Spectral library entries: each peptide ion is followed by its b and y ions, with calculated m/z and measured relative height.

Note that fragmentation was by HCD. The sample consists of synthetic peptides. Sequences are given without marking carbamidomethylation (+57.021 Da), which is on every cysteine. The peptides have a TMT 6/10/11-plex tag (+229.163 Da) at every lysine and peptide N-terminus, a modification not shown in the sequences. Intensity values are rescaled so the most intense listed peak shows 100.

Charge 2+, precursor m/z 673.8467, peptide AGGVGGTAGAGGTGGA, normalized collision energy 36
857.47 <100> "b9"
729.41 <77> "b7"
800.45 <70> "b8"
928.50 <61> "b10"
514.32 <46> "b4"
628.36 <44> "b6"
985.53 <38> "b11"
204.10 <32> "y3"
571.34 <28> "b5"
147.08 <24> "y2"
415.25 <23> "b3"
305.15 <20> "y4"
1042.55 <20> "b12"
301.21 <16> "b1"
419.19 <15> "y6"
358.23 <8> "b2"
547.25 <8> "y8"
362.17 <7> "y5"
1143.60 <4> "b13"

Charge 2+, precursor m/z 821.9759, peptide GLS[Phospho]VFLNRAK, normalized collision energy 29
376.28 <100> "y1"
977.61 <59> "y6"
400.28 <52> "b2"
1076.68 <52> "y7"
447.31 <35> "y2"
538.84 <35> "y7(2+)"
287.19 <28> "b1"
717.46 <28> "y4"
830.54 <19> "y5"
622.34 <16> "y8(2+)"
567.27 <11> "b3"
603.41 <11> "y3"
926.49 <10> "b6"
1267.68 <9> "b9"
489.31 <8> "y6(2+)"

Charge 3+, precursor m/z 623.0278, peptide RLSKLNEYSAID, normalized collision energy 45
650.41 <100> "b7(2+)"
585.89 <34> "b6(2+)"
586.39 <34> "b3"
731.94 <30> "b8(2+)"
775.46 <23> "b9(2+)"
247.13 <13> "y2"
386.27 <12> "b1"
134.04 <10> "y1"
472.33 <7> "b4(2+)"
528.87 <7> "b5(2+)"
193.64 <4> "b1(2+)"

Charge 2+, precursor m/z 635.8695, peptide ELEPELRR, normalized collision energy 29
175.12 <100> "y1"
1096.62 <92> "b7"
601.34 <38> "b3"
670.40 <31> "y5"
827.43 <24> "b5"
444.30 <20> "y3"
548.81 <15> "b7(2+)"
359.21 <10> "b1"
912.53 <10> "y7"
456.77 <3> "y7(2+)"
472.30 <3> "b2"
799.44 <3> "y6"
331.22 <2> "y2"

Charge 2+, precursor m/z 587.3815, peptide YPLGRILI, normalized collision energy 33
781.53 <100> "y7"
393.23 <81> "b1"
408.75 <39> "b5(2+)"
521.83 <33> "b7(2+)"
465.29 <14> "b6(2+)"
603.37 <13> "b3"
245.19 <12> "y2"
660.39 <4> "b4"
132.10 <3> "y1"
571.39 <3> "y5"
391.27 <2> "y7(2+)"
490.29 <2> "b2"
684.48 <2> "y6"

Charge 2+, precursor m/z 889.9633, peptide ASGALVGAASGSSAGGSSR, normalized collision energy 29
1051.48 <100> "y13"
629.38 <73> "b5"
728.45 <68> "b6"
516.30 <54> "b4"
1150.54 <51> "y14"
1478.72 <44> "y18"
301.21 <38> "b1"
1263.63 <30> "y15"
856.51 <27> "b8"
1391.69 <26> "y17"
388.24 <22> "b2"
785.47 <21> "b7"
927.55 <21> "b9"
923.42 <20> "y11"
852.38 <18> "y10"
445.26 <16> "b3"
175.12 <15> "y1"
994.45 <14> "y12"
765.35 <11> "y9"
1334.67 <11> "y16"
1604.81 <11> "b18"
1014.58 <10> "b10"
1245.66 <8> "b13"
463.23 <6> "y5"
1158.63 <6> "b12"
1316.70 <6> "b14"
621.30 <5> "y7"
708.33 <5> "y8"
1071.60 <5> "b11"
534.26 <4> "y6"
1373.72 <4> "b15"
1430.74 <4> "b16"
1517.78 <4> "b17"
262.15 <3> "y2"
349.18 <3> "y3"
406.20 <3> "y4"

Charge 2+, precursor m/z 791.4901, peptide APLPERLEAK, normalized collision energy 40
301.21 <100> "b1"
1281.77 <56> "y9"
511.34 <41> "b3"
376.28 <39> "y1"
447.31 <33> "y2"
641.39 <23> "y9(2+)"
689.44 <22> "y4"
398.26 <21> "b2"
1071.64 <19> "y7"
576.36 <18> "y3"
1135.67 <14> "b8"
737.44 <12> "b5"
845.54 <12> "y5"
423.27 <9> "y5(2+)"
536.32 <9> "y7(2+)"
1206.70 <7> "b9"
893.54 <6> "b6"
568.34 <4> "b8(2+)"
1184.72 <3> "y8"
603.86 <1> "b9(2+)"

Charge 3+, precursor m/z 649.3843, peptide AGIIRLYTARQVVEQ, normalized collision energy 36
147.08 <100> "y1"
370.75 <92> "b5(2+)"
471.31 <83> "b3"
584.40 <33> "b4"
672.92 <33> "b10(2+)"
276.12 <25> "y2"
594.87 <25> "b9(2+)"
823.47 <25> "y14(2+)"
1206.65 <25> "y10"
301.21 <17> "b1"
358.23 <17> "b2"
508.83 <17> "b7(2+)"
559.35 <17> "b8(2+)"
930.50 <17> "y8"
1093.56 <17> "y9"
375.19 <8> "y3"
829.45 <8> "y7"